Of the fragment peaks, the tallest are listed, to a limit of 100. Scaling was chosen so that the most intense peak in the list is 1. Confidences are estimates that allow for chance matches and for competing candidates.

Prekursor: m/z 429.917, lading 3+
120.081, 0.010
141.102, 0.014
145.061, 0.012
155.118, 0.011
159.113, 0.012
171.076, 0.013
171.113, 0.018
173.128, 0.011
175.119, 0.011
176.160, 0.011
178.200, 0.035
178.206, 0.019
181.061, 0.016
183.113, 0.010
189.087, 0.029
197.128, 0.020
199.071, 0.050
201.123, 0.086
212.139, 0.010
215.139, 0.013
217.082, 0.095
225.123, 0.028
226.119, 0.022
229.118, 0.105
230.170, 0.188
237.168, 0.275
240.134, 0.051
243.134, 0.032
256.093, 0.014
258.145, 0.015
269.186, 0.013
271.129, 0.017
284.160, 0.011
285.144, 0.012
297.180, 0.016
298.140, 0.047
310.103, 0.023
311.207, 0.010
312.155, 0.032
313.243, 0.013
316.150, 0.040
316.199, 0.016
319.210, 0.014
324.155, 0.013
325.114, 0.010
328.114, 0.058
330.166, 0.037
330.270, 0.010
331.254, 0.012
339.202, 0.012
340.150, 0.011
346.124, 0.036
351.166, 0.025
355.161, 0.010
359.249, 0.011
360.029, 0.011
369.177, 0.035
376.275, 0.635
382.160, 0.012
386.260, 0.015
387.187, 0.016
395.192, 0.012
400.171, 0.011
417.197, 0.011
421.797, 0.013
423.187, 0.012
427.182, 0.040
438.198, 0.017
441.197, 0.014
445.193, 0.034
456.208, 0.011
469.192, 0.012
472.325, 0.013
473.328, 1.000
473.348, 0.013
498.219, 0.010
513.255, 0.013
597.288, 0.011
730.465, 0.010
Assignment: VESELGSLPK[TMT6plex], firm
PTMs: a TMT 6/10/11-plex tag on K10
Theoretical neutral mass: 1286.7285 Da
Share of listed intensity explained: 81%
Bond coverage: 6 of 9
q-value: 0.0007
Protein match: Peroxisomal membrane protein 2 (Pxmp2, P42925)
Residues: 10-19
Protein's organism: Mus musculus
Measured neutral mass: 1286.729 Da
Order taken from the database: V1-E2, G6-L8
Fragment annotation:
ion	m/z
GS internal	145.061
LG internal	171.113
ES-CO internal	189.087
ES-H2O internal	199.071
a(2)	201.123
EL-CO internal	215.139
ES internal	217.082
EL-H2O internal	225.123
b(2)	229.118
cleaved tag	230.170
y(2)²⁺	237.168
LGS-H2O internal	240.134
EL internal	243.134
LGS internal	258.145
b(3)-H2O	298.140
SEL-H2O internal	312.155
b(3)	316.150
ESE-H2O internal	328.114
SEL internal	330.166
ESE internal	346.124
y(1)-NH3	359.249
y(1)	376.275
SELG internal	387.187
a(4)	417.197
b(4)-H2O	427.182
b(4)	445.193
y(2)	473.328
b(6)-H2O	597.288
y(5)	730.465

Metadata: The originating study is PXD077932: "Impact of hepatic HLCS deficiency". Derived from Mus musculus. Experimental condition: run type: fraction series; material: liver; genotype: Hlcs floxed; time: 24 h fasted; tmt mix: eGFP-injected control and iCre-injected Hlcs liver knockout; fraction: 23. The proteins were cleaved with trypsin. The measurements used Orbitrap Fusion Lumos as the mass spectrometer and HCD for fragmentation.